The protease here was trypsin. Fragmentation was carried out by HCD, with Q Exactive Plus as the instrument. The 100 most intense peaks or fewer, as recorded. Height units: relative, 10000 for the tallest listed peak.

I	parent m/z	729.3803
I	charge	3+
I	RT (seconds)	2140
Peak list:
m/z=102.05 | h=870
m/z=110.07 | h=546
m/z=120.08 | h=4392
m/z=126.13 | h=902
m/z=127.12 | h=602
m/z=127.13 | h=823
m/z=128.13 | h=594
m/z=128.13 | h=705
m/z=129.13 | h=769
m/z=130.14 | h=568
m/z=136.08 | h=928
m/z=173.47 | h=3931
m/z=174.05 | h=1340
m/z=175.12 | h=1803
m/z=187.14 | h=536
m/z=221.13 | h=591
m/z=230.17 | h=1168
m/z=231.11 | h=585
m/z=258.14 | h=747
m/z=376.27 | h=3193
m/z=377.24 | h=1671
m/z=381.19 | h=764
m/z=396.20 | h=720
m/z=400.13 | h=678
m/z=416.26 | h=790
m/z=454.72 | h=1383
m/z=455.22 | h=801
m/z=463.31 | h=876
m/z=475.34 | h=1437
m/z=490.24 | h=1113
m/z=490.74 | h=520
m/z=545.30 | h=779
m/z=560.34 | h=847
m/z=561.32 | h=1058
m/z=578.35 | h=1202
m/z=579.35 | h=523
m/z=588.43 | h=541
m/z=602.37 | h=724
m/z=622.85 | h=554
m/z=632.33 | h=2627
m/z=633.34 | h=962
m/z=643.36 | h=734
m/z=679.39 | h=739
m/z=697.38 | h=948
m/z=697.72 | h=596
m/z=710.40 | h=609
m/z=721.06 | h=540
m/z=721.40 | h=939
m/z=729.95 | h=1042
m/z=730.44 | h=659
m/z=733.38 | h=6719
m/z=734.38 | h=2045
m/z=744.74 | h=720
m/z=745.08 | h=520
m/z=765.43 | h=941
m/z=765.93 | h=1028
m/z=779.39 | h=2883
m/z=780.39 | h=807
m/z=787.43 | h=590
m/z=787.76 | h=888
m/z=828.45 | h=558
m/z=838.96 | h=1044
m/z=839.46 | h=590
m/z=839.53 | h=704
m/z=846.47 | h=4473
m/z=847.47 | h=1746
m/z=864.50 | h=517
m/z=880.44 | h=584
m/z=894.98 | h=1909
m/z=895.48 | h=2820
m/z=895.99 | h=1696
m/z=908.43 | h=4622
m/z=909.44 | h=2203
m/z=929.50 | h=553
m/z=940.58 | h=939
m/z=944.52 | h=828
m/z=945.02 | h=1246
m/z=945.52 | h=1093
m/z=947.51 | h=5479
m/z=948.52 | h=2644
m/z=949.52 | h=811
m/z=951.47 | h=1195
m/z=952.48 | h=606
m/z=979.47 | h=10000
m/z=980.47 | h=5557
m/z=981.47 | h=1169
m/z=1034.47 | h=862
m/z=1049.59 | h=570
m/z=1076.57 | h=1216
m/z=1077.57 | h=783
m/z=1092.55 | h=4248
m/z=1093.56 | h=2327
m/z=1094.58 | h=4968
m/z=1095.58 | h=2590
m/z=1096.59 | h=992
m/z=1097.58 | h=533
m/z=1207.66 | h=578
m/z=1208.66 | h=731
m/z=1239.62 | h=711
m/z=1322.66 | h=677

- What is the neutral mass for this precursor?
  Subtract 1.00728 from the m/z and multiply the result by 3: 2185.119 Da.

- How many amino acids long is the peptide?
  A total of 16 residues.

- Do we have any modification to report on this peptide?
  Yes, the peptide carries a TMT 6/10/11-plex tag on the N-terminus and dioxidation on W4.

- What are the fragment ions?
  b6 at 979.47; y6 at 733.38; b6 isotope at 980.47; y8 at 947.51; y9 at 1094.58; b5 at 908.43; y7 at 846.47; immonium F at 120.08; b7 at 1092.55; b4 at 779.39; y8 isotope at 948.52; y5 at 632.33; y9 isotope at 1095.58; b7 isotope at 1093.56; b5 isotope at 909.44; y6 isotope at 734.38; y1 at 175.12; y7 isotope at 847.47; b1 at 377.24; y9-H2O at 1076.57; a6 at 951.47; b6 2nd isotope at 981.47; intact tag at 230.17; b3 at 561.32; y9 2nd isotope at 1096.59; y5 isotope at 633.34; reporter at 126.13; immonium E at 102.05; reporter at 127.13; y8 2nd isotope at 949.52; b4 isotope at 780.39; y3 at 416.26; y9-H2O isotope at 1077.57; y4 at 545.30; reporter at 129.13; y10 isotope at 1208.66; b8 at 1239.62; reporter at 128.13; b9-H2O at 1322.66; a6 isotope at 952.48; reporter at 127.12; reporter at 128.13; a5 at 880.44; y10 at 1207.66; reporter at 130.14; y7-H2O at 828.45; y8-H2O at 929.50

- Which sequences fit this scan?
  1) (tmt)-FPSW(diox)EALFTLTSEQLR: very likely

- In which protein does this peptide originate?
  Small ribosomal subunit protein mS41 (CTHT_0061600, G0SFC9, Chaetomium thermophilum), residues 79 to 94.

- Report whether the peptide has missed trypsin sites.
  None.

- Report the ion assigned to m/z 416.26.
  The signal at m/z 416.26 corresponds to y3, namely the last 3 residues (QLR), charge 1+.